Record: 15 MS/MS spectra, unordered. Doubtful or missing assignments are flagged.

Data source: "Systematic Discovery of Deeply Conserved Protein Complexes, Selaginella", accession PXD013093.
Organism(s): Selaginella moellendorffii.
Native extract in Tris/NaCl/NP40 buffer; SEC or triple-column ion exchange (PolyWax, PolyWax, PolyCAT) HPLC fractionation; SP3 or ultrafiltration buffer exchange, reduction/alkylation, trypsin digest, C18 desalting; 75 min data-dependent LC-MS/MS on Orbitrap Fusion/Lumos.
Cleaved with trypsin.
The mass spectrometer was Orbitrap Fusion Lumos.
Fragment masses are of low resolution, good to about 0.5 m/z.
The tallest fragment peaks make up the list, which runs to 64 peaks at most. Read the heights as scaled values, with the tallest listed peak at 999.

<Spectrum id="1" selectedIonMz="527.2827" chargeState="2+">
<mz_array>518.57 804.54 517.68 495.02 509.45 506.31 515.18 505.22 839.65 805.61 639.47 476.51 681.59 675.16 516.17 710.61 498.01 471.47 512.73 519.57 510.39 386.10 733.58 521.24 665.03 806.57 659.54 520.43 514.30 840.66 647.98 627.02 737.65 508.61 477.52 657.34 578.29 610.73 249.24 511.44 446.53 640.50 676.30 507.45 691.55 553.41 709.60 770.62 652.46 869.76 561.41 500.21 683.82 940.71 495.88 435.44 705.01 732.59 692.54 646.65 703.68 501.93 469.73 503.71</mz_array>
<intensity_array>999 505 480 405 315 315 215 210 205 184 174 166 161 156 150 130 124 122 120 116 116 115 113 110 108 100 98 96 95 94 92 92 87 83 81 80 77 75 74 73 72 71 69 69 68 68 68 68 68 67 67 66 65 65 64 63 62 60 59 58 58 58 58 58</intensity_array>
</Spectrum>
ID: ITEAYITSR 90%
Ion assignments:
ion	m/z
y4	476.51
precursor-H2O++	518.57
b5	578.29
y5	639.47
y5 isotope	640.50
b6	691.55
y6	710.61
y7	839.65
y7 isotope	840.66
y8	940.71

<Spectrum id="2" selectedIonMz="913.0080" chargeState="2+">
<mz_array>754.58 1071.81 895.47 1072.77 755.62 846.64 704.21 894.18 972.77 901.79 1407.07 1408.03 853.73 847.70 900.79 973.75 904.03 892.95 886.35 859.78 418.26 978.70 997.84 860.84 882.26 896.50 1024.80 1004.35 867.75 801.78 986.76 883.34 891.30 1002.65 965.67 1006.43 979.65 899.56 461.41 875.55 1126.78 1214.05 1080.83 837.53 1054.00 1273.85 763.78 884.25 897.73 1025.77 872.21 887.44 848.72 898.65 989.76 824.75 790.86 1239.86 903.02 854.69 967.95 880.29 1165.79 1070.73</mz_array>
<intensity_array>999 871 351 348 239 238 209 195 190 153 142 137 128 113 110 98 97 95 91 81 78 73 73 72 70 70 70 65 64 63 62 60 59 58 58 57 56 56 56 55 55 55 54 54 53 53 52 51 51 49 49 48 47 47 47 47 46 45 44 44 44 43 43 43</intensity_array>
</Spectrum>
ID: none found

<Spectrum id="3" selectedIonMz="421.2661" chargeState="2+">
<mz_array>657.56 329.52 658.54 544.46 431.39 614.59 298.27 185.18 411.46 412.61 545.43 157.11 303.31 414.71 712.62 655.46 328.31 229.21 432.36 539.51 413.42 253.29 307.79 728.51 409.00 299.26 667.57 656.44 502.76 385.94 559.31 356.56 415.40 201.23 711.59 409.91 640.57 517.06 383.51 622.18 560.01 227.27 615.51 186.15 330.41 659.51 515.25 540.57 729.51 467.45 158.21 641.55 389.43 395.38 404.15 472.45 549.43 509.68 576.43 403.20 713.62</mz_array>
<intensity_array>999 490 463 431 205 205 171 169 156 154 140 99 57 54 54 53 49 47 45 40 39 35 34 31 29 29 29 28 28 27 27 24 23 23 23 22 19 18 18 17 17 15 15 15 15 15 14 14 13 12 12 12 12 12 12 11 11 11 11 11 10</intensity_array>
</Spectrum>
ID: AIIIQQR 85%; none of these 15%
Ion assignments:
ion	m/z
a2 or y1-H2O	157.11
b2	185.18
b3	298.27
y2	303.31
y5++	329.52
y6++	385.94
b4	411.46
y3	431.39
y3 isotope	432.36
b5	539.51
b5 isotope	540.57
y4	544.46
y4 isotope	545.43
y5	657.56
y5 isotope	658.54
b6	667.57

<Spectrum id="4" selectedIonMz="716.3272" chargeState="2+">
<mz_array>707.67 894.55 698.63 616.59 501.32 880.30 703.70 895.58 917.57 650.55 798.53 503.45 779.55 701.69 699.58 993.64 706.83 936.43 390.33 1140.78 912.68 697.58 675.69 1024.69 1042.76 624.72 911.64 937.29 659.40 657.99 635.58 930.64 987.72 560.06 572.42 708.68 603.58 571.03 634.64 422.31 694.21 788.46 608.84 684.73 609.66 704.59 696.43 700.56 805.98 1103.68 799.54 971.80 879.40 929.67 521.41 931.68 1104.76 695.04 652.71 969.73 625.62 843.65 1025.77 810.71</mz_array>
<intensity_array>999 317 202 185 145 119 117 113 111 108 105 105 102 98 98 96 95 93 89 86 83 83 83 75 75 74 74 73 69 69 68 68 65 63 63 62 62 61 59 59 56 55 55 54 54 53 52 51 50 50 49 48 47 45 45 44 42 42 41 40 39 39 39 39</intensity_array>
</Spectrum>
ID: QYFVDEDAM[+15.9949]VAK 70%; none of these 30%
Ion assignments:
ion	m/z
y7++	390.33
b3-NH3	422.31
b4-NH3	521.41
b5-H2O	635.58
y6	650.55
precursor-H2O++	707.67
y7	779.55
y8	894.55
y8 isotope	895.58
y9	993.64
y10	1140.78

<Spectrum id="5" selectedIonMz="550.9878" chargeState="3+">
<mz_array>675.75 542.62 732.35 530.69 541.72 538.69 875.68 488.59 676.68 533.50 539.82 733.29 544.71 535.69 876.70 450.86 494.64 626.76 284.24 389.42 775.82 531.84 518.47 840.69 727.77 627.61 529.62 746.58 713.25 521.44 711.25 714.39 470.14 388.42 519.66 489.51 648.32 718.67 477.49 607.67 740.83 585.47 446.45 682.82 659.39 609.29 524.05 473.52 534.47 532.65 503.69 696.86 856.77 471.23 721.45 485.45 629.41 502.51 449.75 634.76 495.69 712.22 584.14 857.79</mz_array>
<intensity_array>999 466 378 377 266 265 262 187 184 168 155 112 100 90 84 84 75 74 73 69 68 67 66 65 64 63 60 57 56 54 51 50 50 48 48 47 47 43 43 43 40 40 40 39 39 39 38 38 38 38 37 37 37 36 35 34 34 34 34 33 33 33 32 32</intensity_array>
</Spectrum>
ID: TSLPPLSELARPELK 50%; none of these 50%
Ion assignments:
ion	m/z
y12+++	450.86
y13+++	488.59
b6	609.29
y12++	675.75
y13++	732.35

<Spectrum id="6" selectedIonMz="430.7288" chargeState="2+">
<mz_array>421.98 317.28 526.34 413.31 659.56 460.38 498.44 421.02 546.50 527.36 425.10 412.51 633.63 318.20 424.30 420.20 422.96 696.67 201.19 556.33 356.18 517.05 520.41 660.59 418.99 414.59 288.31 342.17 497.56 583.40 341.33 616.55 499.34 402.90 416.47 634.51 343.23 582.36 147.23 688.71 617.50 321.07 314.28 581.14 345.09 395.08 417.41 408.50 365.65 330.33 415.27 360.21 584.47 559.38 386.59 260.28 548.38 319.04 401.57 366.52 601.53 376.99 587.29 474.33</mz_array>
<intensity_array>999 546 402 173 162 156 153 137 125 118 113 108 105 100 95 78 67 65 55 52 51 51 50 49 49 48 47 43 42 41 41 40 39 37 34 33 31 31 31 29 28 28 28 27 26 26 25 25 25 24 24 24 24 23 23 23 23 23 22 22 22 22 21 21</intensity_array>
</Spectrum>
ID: EDWIGLK 60%; none of these 40%
Ion assignments:
ion	m/z
y1	147.23
y2	260.28
y3	317.28
y4-NH3 or b3-H2O	413.31
precursor-H2O++	421.98
b4-H2O	526.34
b4-H2O isotope	527.36

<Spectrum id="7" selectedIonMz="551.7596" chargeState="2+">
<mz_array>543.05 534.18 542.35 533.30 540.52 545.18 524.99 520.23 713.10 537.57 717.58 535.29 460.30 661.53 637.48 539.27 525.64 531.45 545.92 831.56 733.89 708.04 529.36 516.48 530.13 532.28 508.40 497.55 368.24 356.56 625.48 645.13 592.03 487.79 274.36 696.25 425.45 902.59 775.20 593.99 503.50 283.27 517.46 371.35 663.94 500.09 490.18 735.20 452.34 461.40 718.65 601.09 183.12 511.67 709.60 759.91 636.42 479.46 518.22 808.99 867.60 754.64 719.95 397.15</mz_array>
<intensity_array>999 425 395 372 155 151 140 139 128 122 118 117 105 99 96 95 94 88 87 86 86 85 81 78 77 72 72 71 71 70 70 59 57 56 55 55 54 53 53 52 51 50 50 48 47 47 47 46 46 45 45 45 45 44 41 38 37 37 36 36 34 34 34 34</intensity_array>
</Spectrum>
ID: EAAGGGEAGEVR 60%; none of these 40%
Ion assignments:
ion	m/z
b2-H2O	183.12
y2	274.36
b5-H2O	368.24
b6-H2O	425.45
y4	460.30
y5	531.45
precursor-H2O++	543.05
b8-H2O	625.48
y7	717.58
y7 isotope	718.65
y9	831.56
y10	902.59

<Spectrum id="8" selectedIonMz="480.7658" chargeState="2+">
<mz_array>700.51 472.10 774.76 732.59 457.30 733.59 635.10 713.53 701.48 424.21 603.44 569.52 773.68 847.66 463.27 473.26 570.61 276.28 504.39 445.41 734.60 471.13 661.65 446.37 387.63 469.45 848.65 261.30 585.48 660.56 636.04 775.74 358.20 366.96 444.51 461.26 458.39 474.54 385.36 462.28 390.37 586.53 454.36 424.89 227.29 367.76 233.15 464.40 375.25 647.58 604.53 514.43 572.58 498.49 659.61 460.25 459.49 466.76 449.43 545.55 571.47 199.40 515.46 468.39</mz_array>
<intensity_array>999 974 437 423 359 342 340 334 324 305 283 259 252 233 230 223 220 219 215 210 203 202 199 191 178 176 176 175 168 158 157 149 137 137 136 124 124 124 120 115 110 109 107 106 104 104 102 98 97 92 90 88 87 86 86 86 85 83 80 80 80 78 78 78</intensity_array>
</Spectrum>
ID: IFDMPPLK 80%; none of these 20%
Ion assignments:
ion	m/z
a2	233.15
b2	261.30
b3-H2O	358.20
y7++	424.21
y4	454.36
precursor-H2O++	472.10
y5	585.48
y6	700.51
y7	847.66

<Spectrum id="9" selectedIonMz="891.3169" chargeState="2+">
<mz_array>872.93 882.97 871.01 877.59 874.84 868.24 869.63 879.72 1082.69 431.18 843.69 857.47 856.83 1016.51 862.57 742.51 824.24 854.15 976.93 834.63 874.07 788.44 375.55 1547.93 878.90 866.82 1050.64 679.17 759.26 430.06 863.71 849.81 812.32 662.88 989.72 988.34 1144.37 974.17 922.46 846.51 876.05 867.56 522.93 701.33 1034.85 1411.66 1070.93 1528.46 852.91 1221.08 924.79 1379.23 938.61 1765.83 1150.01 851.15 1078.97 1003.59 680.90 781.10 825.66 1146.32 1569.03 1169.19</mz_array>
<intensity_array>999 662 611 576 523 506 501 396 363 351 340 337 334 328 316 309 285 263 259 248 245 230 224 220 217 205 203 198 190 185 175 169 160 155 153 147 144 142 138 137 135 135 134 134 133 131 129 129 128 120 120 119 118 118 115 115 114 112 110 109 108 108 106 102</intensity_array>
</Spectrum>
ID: unknown

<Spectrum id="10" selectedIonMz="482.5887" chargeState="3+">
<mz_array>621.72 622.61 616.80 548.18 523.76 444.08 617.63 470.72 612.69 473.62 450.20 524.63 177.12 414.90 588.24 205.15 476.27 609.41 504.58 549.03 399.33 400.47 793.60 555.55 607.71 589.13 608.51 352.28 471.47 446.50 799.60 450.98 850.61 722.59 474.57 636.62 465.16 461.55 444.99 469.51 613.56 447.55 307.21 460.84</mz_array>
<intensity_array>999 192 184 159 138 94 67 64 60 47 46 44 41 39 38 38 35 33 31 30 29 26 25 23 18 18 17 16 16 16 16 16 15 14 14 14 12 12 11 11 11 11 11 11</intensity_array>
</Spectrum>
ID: not identified

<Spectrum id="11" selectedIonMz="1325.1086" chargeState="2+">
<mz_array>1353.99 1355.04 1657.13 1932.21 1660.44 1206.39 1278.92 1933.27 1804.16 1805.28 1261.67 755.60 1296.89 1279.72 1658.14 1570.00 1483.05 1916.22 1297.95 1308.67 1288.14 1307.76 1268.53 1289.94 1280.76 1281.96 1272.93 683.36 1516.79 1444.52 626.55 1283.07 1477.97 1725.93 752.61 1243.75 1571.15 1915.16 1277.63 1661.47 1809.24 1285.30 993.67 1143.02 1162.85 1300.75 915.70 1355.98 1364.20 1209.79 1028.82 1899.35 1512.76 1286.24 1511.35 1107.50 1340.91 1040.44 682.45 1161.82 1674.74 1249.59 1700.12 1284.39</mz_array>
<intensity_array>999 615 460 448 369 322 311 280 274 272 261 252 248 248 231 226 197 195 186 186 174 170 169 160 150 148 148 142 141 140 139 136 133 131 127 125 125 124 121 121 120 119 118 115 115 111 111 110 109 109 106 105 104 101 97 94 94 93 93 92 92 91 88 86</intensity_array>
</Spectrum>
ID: unknown

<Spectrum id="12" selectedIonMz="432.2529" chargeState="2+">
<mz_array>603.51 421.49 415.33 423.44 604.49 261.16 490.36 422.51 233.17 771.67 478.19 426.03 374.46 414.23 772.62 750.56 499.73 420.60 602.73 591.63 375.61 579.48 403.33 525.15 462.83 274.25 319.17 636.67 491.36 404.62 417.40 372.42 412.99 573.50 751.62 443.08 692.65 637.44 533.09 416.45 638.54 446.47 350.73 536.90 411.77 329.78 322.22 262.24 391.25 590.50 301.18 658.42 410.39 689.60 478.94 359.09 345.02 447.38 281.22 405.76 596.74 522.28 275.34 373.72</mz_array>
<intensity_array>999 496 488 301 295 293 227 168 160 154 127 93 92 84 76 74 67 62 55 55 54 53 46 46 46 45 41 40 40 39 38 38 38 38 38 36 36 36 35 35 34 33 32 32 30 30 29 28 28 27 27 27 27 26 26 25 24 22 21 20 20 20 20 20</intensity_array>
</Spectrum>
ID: LFLSEVR 90%
Ion assignments:
ion	m/z
a2	233.17
b2	261.16
y2	274.25
b3	374.46
y3	403.33
precursor-H2O++	423.44
y4	490.36
y4 isotope	491.36
b5	590.50
y5	603.51
y5 isotope	604.49
y6	750.56
y6 isotope	751.62

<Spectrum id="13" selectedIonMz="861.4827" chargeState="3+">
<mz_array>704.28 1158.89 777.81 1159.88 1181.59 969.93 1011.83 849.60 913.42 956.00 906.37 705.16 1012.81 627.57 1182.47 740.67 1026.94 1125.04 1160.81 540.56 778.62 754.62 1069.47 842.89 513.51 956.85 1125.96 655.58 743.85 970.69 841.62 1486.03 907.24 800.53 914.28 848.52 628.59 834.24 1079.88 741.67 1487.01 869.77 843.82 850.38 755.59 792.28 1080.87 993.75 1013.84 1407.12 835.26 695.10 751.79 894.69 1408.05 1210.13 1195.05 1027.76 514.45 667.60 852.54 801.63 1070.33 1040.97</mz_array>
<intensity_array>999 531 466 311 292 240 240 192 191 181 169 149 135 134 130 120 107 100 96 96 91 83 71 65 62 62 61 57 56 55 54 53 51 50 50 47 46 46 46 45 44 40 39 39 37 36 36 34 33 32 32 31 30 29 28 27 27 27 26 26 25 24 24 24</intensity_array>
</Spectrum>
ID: no reliable match

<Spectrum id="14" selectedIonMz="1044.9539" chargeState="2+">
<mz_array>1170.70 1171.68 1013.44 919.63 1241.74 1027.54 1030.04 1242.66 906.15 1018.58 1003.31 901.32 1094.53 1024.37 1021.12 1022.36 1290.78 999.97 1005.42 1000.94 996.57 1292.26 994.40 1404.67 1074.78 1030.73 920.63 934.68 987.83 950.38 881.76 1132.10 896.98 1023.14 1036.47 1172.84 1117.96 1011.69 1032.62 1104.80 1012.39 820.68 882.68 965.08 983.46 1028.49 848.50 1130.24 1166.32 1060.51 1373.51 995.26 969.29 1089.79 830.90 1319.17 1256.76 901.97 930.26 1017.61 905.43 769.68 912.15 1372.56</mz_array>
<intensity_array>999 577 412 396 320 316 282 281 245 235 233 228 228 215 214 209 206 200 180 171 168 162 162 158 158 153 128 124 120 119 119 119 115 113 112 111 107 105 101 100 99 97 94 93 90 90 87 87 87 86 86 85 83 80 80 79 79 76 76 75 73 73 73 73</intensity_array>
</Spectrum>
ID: LVDLDEYAPEDDM[+15.9949]YEQK 55%; none of these 45%
Ion assignments:
ion	m/z
a7	820.68
b7	848.50
y14++	881.76
b8	919.63
b8 isotope	920.63
y15-H2O++	930.26
y9	1170.70
y9 isotope	1171.68
y10	1241.74
y11	1404.67

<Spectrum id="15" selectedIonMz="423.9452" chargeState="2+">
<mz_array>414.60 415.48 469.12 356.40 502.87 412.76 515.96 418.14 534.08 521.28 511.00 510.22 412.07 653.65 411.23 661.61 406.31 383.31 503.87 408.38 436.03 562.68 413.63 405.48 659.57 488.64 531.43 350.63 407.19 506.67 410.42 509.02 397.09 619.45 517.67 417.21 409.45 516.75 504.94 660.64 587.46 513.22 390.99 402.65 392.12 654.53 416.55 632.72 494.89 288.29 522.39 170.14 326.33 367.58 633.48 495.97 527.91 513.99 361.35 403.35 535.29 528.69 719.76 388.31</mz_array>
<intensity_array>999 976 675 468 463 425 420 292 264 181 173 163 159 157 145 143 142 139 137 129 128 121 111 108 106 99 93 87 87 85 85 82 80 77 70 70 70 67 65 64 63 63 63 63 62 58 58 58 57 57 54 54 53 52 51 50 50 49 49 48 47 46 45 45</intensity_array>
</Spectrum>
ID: none found